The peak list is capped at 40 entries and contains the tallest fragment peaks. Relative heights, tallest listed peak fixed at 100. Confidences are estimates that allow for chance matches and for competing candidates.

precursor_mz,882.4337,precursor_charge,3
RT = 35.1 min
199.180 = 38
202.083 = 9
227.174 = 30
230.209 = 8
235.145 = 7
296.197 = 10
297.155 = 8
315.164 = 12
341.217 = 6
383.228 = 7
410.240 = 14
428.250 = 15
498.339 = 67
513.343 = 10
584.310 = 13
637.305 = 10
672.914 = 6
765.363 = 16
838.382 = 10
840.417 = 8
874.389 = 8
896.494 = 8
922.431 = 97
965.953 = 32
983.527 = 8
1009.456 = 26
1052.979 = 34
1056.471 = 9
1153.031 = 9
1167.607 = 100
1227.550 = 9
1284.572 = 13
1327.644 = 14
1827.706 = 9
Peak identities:
1167.607	y11
922.431	y18²⁺
498.339	y4
199.180	a2
1052.979	y21²⁺
965.953	y19²⁺
227.174	b2
1009.456	y20²⁺
428.250	b4
1327.644	y12
410.240	b4-H2O
584.310	y11²⁺
315.164	int(LNS)
838.382	y16²⁺
1153.031	y23²⁺
202.083	int(NS)
983.527	y9
896.494	y8
297.155	int(LNS-H2O)
341.217	b3
Hits: {"LLNSLSSSPASSSSC(cam)PSSSSSHPLLR": "very high"}
Elemental formula: C108H181N33O42S
Precursor mass error: +1.1 ppm
Matched intensity: 81%
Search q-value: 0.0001
From protein: Tetratricopeptide repeat-containing protein (TGGT1_289190, S7UQF4)
Position in protein: 497-522
Taxon: Toxoplasma gondii
Stretches of unproven order: P9-A10, P16-S17, S19-H22, P23-R26

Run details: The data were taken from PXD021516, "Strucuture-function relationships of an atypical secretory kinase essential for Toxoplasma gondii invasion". The sample under study is from Toxoplasma gondii GT1. Proteolysis was carried out with trypsin. Acquisition instrument: Q Exactive Plus.